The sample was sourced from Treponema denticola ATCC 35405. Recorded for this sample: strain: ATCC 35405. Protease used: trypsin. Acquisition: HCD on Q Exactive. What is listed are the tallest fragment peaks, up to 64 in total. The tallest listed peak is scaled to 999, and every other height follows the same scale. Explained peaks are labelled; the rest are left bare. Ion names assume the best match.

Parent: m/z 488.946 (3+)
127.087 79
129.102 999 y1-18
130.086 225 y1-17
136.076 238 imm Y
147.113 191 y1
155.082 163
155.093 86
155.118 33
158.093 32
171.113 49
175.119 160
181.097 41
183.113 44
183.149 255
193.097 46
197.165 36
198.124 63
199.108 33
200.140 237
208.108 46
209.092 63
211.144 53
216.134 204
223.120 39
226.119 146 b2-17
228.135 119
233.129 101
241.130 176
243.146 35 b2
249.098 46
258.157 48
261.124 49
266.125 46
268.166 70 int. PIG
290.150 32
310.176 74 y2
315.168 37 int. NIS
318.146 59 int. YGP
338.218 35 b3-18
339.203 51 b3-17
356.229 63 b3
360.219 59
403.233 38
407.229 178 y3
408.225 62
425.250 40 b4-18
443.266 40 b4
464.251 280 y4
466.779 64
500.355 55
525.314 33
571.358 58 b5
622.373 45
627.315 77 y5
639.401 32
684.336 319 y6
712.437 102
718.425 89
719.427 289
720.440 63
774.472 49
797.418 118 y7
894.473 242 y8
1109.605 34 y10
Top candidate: KNISKPIGYGPYK (confidence 0.99)
Mods: none | Cleavages seen: 11 of 12